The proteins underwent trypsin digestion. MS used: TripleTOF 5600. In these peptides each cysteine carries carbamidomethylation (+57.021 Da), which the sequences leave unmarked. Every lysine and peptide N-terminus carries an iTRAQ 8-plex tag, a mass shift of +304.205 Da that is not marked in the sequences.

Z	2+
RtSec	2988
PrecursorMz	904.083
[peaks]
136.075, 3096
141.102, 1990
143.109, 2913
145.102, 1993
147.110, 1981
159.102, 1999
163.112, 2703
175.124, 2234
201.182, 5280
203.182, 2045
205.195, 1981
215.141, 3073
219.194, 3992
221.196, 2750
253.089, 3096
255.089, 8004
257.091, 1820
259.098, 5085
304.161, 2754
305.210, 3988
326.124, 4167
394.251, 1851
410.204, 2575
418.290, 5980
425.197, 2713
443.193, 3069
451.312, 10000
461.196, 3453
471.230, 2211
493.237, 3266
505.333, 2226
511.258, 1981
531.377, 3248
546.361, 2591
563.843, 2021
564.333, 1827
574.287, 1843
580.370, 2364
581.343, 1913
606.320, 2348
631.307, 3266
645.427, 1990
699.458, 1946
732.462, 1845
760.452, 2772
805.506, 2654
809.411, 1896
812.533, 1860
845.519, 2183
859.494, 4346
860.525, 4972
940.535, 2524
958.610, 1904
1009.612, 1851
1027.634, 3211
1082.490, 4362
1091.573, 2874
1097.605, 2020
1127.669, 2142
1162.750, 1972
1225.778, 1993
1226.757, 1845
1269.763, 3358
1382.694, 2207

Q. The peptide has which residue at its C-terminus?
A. Lysine (K)

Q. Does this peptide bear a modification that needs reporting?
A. No modification to report.

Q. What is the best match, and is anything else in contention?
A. LQVSLITLALK
Confidence: 99%

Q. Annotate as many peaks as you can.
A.
tag ion	305.210
b1	418.290
y1	451.312
b3	645.427
b5	845.519
b6	958.610
y8	1162.750
b9-H2O	1225.778
b9-NH3	1226.757